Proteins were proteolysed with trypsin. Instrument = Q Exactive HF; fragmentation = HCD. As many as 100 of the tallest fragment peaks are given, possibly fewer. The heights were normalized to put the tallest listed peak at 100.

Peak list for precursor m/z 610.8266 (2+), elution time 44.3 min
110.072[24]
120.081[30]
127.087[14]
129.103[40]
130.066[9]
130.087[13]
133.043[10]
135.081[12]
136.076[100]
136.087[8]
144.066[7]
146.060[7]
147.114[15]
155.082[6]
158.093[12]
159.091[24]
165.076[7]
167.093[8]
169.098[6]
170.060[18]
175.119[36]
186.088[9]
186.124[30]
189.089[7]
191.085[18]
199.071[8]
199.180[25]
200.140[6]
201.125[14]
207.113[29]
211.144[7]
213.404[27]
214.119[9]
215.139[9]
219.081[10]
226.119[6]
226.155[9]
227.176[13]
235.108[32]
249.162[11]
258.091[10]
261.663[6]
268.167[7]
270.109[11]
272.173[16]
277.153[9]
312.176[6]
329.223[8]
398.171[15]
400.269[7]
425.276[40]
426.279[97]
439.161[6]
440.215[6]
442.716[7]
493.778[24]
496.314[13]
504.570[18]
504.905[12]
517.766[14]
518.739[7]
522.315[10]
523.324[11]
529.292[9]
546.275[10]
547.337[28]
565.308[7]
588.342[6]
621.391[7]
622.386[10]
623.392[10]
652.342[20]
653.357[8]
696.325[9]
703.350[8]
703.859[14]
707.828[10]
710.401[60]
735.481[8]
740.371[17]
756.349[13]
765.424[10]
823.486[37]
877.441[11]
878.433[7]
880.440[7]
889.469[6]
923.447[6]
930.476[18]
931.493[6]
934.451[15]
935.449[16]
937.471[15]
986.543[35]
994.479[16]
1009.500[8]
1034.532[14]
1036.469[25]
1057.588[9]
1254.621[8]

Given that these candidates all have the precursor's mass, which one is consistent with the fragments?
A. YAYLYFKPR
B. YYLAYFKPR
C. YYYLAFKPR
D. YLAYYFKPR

Choice A, YAYLYFKPR. Matched b and y ion counts: 12 for A, 8 for B, 6 for C and 8 for D.

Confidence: 0.99
Fragment annotation:
  120.081 immonium F
  136.076 immonium Y
  158.093 y1-NH3
  175.119 y1
  207.113 a2
  235.108 b2
  272.173 y2
  398.171 b3
  400.269 y3
  493.778 y7²⁺
  529.292 y8²⁺
  547.337 y4
  710.401 y5
  823.486 y6
  986.543 y7
  1057.588 y8